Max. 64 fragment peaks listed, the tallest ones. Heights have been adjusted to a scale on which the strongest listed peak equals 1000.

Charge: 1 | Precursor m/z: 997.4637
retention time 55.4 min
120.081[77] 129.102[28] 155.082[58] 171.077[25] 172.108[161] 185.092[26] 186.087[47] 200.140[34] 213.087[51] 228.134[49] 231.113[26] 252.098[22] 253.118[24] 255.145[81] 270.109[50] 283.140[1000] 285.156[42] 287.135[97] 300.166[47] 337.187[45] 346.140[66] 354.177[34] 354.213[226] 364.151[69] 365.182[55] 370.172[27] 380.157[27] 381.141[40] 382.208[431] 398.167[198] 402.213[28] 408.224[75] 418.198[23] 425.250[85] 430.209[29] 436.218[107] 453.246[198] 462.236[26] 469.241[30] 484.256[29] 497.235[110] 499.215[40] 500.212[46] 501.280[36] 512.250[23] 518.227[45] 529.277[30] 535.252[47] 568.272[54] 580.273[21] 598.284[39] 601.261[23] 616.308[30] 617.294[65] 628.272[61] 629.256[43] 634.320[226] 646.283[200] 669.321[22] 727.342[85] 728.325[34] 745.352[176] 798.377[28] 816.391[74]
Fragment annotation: 253.118: y2 +AY, 634.320: y6, 364.151: b3 +FTD, 518.227: b5 +PG, 646.283: b6 +Q, 745.352: b7 +V, 816.391: b8 +A, 462.236: y4-H2O, 617.294: y6-NH3, 500.212: b5-H2O, 628.272: b6-H2O, 629.256: b6-NH3, 727.342: b7-H2O, 728.325: b7-NH3, 798.377: b8-H2O, 270.109: internal-DPG, 283.140: internal-PGQ, 285.156: internal-GQV, 382.208: internal-PGQV, 398.167: internal-DPGQ, 453.246: internal-PGQVA, 120.081: immonium F
First choice: FTDPGQVAY [99%]
Error: +1.2 ppm | Matched intensity: 60% | Bonds covered: 5 of 8 | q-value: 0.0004 | Protein: PR domain zinc finger protein 10 (PRDM10, Q9NQV6) | Residues: 81-89 | Precursor neutral mass: 996.456 Da

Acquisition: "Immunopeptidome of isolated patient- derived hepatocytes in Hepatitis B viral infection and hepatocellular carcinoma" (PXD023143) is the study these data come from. Organism(s): Homo sapiens. Sample conditions: extract: HLA-I bound peptides (immunoprecipitation). Enzyme: none (no digestion step). The mass spectrometer used was Orbitrap Fusion Lumos, with HCD as the fragmentation method.